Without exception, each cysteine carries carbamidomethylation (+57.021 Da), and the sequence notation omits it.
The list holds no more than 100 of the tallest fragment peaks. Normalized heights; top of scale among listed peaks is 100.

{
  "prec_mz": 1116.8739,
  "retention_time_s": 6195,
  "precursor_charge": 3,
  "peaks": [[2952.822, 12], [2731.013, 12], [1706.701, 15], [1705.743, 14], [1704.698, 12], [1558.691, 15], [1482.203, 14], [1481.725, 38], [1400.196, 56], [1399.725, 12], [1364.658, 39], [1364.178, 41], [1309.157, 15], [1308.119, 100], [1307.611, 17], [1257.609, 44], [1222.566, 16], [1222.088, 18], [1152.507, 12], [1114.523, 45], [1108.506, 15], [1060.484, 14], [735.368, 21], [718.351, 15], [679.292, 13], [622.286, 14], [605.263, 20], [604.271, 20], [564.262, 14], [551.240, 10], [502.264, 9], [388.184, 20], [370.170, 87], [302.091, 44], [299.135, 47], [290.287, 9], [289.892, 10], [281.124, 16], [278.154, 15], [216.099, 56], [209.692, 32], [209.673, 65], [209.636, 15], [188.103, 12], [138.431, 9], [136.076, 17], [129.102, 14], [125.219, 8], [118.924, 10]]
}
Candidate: NTTAYALTADVPSLILPDKTYYEEDNESSK (fairly confident, 90%)
Mods: none
Formula: C147H226N34O55
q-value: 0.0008
Protein: Peptidase M13 (BSQ49_11725, A0A3Q8CTP1)
Location: 134-163
Organism: Liquorilactobacillus hordei
Measured neutral mass: 3347.600 Da
Residues the ladder does not order: N1-T2, T3-A4, T8-V11, P12-L16, P17-E24, N26-K30
Ions assigned: {"b4-H2O": 370.17, "b2": 216.10, "b3-H2O": 299.14, "y19^2+": 1114.52, "y24^2+": 1364.18, "b7": 735.37, "b4": 388.18, "b6-H2O": 604.27, "b6-NH3": 605.26, "imm Y": 136.08, "y23^2+": 1307.61, "b7-NH3": 718.35, "y5": 564.26, "b6": 622.29, "y1-H2O": 129.10, "y6": 679.29, "a2": 188.10, "y14": 1704.70, "b5": 551.24}

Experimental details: Recorded for this sample: organism: Liquorilactobacillus hordei; strain: TMW 1.1822; material: whole culture cells; treatment: none (single culture); time: 10 hour; medium: water kefir medium. The peptides come from proteins digested with trypsin. Fragmentation by HCD; spectra measured on Q Exactive HF.